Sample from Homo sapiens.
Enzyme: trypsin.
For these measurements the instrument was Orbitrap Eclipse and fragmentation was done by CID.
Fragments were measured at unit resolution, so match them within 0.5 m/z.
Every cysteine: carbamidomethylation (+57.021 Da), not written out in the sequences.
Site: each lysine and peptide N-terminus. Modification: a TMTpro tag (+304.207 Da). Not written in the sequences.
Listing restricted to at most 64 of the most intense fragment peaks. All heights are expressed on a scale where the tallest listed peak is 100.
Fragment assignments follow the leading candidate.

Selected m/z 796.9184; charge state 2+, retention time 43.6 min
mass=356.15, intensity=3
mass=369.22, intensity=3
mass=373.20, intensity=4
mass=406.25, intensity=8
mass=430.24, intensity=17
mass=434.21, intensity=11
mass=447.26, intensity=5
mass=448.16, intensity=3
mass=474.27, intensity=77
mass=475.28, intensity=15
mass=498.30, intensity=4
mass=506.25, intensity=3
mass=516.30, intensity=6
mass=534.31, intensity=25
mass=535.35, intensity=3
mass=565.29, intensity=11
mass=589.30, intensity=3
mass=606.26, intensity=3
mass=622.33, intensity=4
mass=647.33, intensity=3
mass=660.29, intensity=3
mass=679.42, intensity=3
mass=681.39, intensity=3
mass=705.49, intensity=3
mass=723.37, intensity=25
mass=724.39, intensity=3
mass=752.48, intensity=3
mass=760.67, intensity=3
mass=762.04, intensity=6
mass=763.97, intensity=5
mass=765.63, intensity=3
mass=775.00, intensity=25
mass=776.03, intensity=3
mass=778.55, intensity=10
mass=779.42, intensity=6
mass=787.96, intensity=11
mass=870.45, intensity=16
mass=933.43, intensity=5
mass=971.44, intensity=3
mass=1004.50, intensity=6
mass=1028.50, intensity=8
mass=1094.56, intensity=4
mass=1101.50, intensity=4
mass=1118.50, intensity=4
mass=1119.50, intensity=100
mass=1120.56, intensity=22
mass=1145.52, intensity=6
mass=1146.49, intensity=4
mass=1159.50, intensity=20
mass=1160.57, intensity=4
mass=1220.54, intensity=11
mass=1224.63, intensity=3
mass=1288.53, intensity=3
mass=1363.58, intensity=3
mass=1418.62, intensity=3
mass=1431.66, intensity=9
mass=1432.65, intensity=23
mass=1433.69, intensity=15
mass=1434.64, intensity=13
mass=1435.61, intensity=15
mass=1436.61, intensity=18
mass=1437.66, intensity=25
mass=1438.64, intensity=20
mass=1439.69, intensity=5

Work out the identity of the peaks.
{"y3+": 373.20, "y4+": 474.27, "y5+": 589.30, "y6+": 660.29, "y8+": 870.45, "y9+": 971.44, "y10+": 1028.50, "y11+": 1159.50, "b1+": 434.21, "b2+": 565.29, "b3+": 622.33, "b4+": 723.37, "b6+": 933.43, "b7+": 1004.50, "b8+": 1119.50, "b9+": 1220.54, "b11+": 1418.62, "y3-NH3+": 356.15, "b8-H2O+": 1101.50, "a1+": 406.25, "p-H2O++": 787.96, "y4+ isotope": 475.28, "b4+ isotope": 724.39, "b8+ isotope": 1120.56, "y11+ isotope": 1160.57}

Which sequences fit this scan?
EMGTPLADTPTR
Reliability: almost certain, 99%